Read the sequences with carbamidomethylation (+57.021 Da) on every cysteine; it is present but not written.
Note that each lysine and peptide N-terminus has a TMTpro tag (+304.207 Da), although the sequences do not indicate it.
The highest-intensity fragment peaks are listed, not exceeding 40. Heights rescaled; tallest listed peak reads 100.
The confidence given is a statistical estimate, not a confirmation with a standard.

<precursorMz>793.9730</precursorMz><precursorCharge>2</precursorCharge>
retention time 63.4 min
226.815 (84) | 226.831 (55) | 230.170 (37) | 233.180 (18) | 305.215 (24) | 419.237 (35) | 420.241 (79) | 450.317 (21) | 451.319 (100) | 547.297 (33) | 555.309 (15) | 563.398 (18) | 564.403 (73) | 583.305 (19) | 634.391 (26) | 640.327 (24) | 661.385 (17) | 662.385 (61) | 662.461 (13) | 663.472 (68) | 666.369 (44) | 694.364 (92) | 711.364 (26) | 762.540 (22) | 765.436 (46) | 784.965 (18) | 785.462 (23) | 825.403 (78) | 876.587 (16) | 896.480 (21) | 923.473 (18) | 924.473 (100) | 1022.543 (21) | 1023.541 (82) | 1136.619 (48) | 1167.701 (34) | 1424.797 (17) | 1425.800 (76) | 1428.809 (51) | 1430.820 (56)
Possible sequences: {"DYGANVVLK": 0.99}
PTMs: only the fixed ones | Matched intensity: 51% | Bond coverage: 8 of 8 | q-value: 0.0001 | Protein match: Threonine ammonia-lyase (ilvA, Q6MP14) | Residues: 113-121 | Order taken from the database: none
Annotated peaks: 451.319 = y(1), 564.403 = y(2), 663.472 = y(3), 762.540 = y(4), 876.587 = y(5), 1167.701 = y(8), 420.241 = b(1), 583.305 = b(2), 640.327 = b(3), 711.364 = b(4), 825.403 = b(5), 924.473 = b(6), 1023.541 = b(7), 1136.619 = b(8), 555.309 = a(2), 896.480 = a(6), 784.965 = prec-H2O++, 785.462 = prec-NH3++, 305.215 = whole tag

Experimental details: The sample analysed here came from Bdellovibrio bacteriovorus HD100. Recorded for this sample: strain: HD100 and K-12 MG1655; material: cell pellet; genotype: wild type; medium: Ca/HEPES buffer. Digestion enzyme: trypsin. Spectra were acquired on Orbitrap Fusion Lumos.